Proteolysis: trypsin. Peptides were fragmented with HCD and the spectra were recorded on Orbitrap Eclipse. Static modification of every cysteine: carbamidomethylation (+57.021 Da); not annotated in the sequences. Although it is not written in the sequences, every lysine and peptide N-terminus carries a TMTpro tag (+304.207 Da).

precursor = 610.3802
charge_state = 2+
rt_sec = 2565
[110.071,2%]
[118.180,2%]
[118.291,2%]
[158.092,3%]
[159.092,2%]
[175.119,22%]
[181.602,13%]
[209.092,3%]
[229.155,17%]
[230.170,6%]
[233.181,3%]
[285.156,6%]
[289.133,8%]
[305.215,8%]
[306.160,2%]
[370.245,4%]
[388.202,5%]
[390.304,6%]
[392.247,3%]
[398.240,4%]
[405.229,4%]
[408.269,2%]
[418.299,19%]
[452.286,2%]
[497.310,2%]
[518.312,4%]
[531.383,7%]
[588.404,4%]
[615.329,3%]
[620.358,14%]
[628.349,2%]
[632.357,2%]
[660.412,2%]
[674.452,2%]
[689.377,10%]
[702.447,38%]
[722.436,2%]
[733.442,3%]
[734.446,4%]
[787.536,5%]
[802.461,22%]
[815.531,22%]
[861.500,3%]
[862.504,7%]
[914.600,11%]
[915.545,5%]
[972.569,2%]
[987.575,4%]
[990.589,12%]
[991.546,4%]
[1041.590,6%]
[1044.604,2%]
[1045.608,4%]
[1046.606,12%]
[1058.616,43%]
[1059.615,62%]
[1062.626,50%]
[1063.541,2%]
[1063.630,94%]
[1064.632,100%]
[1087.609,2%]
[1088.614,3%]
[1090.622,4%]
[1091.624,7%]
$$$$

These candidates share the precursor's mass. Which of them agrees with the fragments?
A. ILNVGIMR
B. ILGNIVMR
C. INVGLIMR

Final answer: B, ILGNIVMR. b and y ions matched: 7 for A, 13 for B and 5 for C.

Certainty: 0.99
Interpreted peaks: y1 175.119; y2 306.160; y3 405.229; y4 518.312; y5 632.357; y6 689.377; y7 802.461; b1 418.299; b2 531.383; b3 588.404; b4 702.447; b5 815.531; b6 914.600; y1-NH3 158.092; y2-NH3 289.133; y3-NH3 388.202; y5-NH3 615.329; a1 390.304; a4 674.452; a5 787.536; int(LGN) 285.156; int(LGNI) 398.240; tag ion 305.215